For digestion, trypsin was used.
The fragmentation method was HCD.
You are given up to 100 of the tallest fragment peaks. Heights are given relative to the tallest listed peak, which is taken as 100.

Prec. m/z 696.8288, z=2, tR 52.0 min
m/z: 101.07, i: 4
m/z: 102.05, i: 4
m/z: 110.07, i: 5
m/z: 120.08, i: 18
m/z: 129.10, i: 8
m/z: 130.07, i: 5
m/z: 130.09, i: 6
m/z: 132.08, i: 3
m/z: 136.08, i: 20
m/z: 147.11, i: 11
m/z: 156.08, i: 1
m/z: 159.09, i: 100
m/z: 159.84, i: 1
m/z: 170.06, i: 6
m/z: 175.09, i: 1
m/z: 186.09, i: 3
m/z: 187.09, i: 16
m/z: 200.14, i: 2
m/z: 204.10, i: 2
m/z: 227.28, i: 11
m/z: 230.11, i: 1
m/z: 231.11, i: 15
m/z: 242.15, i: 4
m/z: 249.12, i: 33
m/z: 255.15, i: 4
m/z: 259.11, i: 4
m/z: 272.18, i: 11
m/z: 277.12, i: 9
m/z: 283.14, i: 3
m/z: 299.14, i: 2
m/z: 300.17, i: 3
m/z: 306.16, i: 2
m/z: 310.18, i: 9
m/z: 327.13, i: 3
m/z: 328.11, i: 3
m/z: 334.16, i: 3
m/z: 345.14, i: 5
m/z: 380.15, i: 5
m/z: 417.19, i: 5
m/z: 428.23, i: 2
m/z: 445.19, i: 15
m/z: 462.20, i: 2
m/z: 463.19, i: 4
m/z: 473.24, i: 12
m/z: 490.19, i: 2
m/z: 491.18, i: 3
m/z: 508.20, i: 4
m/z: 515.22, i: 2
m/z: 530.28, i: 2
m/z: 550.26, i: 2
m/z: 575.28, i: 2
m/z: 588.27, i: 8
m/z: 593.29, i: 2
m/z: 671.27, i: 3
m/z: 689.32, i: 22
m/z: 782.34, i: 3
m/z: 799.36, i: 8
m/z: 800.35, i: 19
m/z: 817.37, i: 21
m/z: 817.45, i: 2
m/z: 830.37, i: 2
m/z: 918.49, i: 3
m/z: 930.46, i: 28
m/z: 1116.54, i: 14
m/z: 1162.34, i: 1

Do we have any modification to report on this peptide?
No, none to report.

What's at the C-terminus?
Lysine, K.

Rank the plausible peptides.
{"EFWLQTDYYK": "99%"}

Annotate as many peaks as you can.
147.11	y1 +K
310.18	y2 +Y
473.24	y3 +Y
588.27	y4 +D
689.32	y5 +T
817.37	y6 +Q
930.46	y7 +L
1116.54	y8 +W
277.12	b2 +EF
463.19	b3 +W
129.10	y1-H2O
130.09	y1-NH3
799.36	y6-H2O
800.35	y6-NH3
550.26	y8-NH3²⁺
259.11	b2-H2O
445.19	b3-H2O
102.05	a1
249.12	a2
230.11	int. QT
242.15	int. LQ
272.18	int. WL-CO
299.14	int. YY-CO
300.17	int. WL
306.16	int. FW-CO
327.13	int. YY
334.16	int. FW
345.14	int. QTD
380.15	int. TDY
428.23	int. WLQ
508.20	int. QTDY
101.07	imm(Q)
120.08	imm(F)
136.08	imm(Y)
159.09	imm(W)